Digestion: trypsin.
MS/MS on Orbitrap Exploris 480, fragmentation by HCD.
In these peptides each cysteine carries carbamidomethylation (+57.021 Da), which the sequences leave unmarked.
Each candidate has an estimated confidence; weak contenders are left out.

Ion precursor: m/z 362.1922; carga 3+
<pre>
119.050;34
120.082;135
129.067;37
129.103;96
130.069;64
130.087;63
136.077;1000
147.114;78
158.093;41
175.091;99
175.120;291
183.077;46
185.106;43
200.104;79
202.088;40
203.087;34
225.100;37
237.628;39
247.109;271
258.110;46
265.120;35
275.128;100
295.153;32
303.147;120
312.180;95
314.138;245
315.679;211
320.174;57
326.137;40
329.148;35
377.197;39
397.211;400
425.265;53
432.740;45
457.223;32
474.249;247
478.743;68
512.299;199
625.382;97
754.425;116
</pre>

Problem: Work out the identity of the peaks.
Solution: 158.093: y(1)-NH3, 175.091: a(2), 175.120: y(1), 203.087: b(2), 295.153: y(2)-NH3, 303.147: a(3), 312.180: y(2), 329.148: internal-AQE, 425.265: y(3), 432.740: y(7)-H2O^2, 512.299: y(4), 625.382: y(5), 754.425: y(6)

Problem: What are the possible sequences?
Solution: MAQEISIHR - very strong

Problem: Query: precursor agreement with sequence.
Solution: Expected m/z 362.1904; deviation +4.8 ppm.